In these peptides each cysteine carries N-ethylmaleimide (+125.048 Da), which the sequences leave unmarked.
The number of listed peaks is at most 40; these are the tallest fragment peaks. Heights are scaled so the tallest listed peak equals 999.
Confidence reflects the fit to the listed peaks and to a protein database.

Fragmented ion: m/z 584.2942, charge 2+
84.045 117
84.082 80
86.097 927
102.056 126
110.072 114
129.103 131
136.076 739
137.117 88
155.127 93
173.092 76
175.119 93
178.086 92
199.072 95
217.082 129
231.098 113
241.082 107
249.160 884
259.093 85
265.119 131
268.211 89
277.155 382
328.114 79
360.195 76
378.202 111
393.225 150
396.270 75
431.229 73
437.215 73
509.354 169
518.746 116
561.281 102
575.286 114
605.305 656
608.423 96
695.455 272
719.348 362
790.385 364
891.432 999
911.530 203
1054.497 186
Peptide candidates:
* IYTANPDAFR (high, 99%)
Modifications: none
Theoretical neutral mass: 1166.5720 Da
Bonds covered: 7 of 9
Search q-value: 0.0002
Protein match: Nucleic-acid-binding protein from mobile element jockey (gag, P21330)
Residues: 258-267
Taxon: Drosophila melanogaster
Residues whose order the peaks leave open: P6-D7, A8-F9
Ion assignments:
84.045 117 unknown
84.082 80 unknown
86.097 927 imm L/I
102.056 126 unknown
110.072 114 unknown
129.103 131 unknown
136.076 739 imm Y
137.117 88 unknown
155.127 93 unknown
173.092 76 int TA
175.119 93 y1
178.086 92 unknown
199.072 95 unknown
217.082 129 unknown
231.098 113 unknown
241.082 107 unknown
249.160 884 a2
259.093 85 unknown
265.119 131 int YT
268.211 89 unknown
277.155 382 b2
328.114 79 unknown
360.195 76 b3-H2O
378.202 111 b3
393.225 150 y3
396.270 75 unknown
431.229 73 b4-H2O
437.215 73 y8-H2O(2+)
509.354 169 unknown
518.746 116 y9-H2O(2+)
561.281 102 unknown
575.286 114 precursor-H2O(2+)
605.305 656 y5
608.423 96 unknown
695.455 272 unknown
719.348 362 y6
790.385 364 y7
891.432 999 y8
911.530 203 unknown
1054.497 186 y9

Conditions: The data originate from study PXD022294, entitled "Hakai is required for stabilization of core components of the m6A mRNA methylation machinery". Sample species: Drosophila melanogaster. Conditions of this sample: strain: S2R+; material: cells; silac mix: Hakai knockdown (heavy) vs lacZ control knockdown (light), forward. Digestion enzyme: trypsin. Run on Q Exactive Plus, fragmented with HCD.